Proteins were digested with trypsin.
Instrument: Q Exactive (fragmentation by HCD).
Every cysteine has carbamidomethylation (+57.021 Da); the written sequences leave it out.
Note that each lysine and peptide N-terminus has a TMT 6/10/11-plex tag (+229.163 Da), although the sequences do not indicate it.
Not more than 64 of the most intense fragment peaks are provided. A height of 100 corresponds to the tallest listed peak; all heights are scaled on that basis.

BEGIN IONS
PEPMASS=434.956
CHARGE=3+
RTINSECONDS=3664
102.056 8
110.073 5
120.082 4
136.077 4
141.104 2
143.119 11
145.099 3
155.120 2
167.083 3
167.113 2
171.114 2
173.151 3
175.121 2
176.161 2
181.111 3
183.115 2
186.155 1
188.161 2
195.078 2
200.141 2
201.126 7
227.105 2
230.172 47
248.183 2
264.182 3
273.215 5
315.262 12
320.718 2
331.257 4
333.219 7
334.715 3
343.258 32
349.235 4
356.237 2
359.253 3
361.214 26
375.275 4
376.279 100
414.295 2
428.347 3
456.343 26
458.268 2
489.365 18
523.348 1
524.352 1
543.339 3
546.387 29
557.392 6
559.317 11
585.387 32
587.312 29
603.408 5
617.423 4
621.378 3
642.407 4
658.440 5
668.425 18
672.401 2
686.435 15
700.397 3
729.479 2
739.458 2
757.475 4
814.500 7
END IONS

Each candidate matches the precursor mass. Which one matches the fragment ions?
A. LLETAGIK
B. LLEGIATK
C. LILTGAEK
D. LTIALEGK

Final answer: A, LLETAGIK. Compare the matched b and y ions: 10 for A, 5 for B, 3 for C and 3 for D.

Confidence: 0.99
Ion assignments:
ion	m/z
Imm-E	102.056
GI-28 internal	143.119
GI internal	171.114
whole tag	230.172
a1	315.262
b1	343.258
y1-17	359.253
y1	376.279
a2	428.347
b2	456.343
y2	489.365
y3	546.387
a3	557.392
b3	585.387
y4	617.423
a4	658.440
b4-18	668.425
b4	686.435
a5	729.479
b5-18	739.458
b5	757.475
b6	814.500